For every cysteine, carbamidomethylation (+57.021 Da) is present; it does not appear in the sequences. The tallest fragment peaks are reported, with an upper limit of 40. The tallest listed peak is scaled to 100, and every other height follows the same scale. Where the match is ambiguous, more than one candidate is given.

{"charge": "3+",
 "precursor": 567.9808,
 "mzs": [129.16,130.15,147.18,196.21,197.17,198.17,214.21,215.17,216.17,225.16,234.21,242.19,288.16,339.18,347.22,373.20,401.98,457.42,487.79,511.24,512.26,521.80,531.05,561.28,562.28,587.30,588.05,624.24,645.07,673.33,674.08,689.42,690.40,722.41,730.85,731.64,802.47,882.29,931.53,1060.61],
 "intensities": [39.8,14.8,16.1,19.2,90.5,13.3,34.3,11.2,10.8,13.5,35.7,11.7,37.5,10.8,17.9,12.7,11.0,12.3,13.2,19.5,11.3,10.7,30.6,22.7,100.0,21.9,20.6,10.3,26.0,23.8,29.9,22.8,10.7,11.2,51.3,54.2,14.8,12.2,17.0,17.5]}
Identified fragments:
y1: 147.18
y2: 234.21
y3: 347.22
y5: 561.28
y6: 689.42
y7: 802.47
y7²⁺: 401.98
y8: 931.53
y9: 1060.61
y9²⁺: 531.05
y10²⁺: 587.30
y11²⁺: 645.07
y12²⁺: 673.33
y13²⁺: 730.85
y13³⁺: 487.79
b2: 242.19
y1-H2O: 129.16
y8-H2O²⁺: 457.42
y9-H2O²⁺: 521.80
b2-NH3: 225.16
b3-H2O: 339.18
b5-H2O: 511.24
b6-H2O: 624.24
a2: 214.21
y6 M+1: 690.40
First choice: QLN[Deamidated]GDIEELKTILSK
Conf.: high
Modified residues: deamidation on N3 | Formula: C74H128N18O27 | Calculated mass: 1700.9196 Da | Error: +0.6 ppm | Cleavages seen: 12 of 14

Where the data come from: The sample was obtained from Plasmodium berghei anka. Sample details: strain: ANKA. Low-resolution MS/MS; allow 0.5 m/z on fragment masses.